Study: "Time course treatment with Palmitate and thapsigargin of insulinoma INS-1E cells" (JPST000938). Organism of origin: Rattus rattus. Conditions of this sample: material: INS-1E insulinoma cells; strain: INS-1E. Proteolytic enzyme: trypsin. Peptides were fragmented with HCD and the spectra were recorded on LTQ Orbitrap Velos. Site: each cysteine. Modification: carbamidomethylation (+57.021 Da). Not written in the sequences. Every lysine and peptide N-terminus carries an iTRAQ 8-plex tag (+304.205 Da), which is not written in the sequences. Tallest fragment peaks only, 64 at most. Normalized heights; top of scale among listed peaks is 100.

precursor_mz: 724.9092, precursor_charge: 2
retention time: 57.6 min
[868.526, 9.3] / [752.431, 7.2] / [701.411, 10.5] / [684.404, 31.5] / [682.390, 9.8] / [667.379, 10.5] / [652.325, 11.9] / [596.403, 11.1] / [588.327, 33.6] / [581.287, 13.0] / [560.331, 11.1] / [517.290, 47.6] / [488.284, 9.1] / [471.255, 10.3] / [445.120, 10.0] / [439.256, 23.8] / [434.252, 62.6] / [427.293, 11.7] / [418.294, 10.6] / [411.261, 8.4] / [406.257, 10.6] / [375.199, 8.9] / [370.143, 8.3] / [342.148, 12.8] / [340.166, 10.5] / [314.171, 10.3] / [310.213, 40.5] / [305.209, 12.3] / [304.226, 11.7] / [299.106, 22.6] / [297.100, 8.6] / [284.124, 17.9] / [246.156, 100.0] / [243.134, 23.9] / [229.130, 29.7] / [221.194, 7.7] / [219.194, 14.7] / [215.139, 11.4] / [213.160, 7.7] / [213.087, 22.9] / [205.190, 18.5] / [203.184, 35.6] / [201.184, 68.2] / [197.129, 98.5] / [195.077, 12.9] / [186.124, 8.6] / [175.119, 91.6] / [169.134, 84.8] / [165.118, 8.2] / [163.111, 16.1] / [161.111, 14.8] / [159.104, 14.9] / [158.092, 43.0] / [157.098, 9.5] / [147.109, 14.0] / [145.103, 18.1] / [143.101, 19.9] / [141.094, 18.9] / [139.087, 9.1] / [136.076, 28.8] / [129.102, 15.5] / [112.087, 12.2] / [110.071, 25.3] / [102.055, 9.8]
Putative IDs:
1. EM(ox)AIPVLEAR: very high, 99%
Mods: oxidation on M2; Chemical formula: C56[13C]7H109N16[15N]O19S; Theoretical neutral mass: 1447.8012 Da; Explained intensity: 45%; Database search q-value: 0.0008; From protein: Delta-1-pyrroline-5-carboxylate synthase (Aldh18a1, A0A8I6AAN3); Location: 150-159; Residues the ladder does not order: P5-V6
Fragment annotation: y1 = 175.119 | y2 = 246.156 | y3 = 375.199 | y4 = 488.284 | y6 = 684.404 | y8 = 868.526 | b1 = 434.252 | b2 = 581.287 | b3 = 652.325 | y1-NH3 = 158.092 | y2-NH3 = 229.130 | y4-NH3 = 471.255 | y6-NH3 = 667.379 | b2-CH4SO = 517.290 | b3-CH4SO = 588.327 | b4-CH4SO = 701.411 | a1 = 406.257 | internal-IPV = 310.213 | internal-LEA = 314.171 | internal-PVLE = 439.256 | imm(E) = 102.055 | imm(R-NH3) = 112.087 | whole tag = 305.209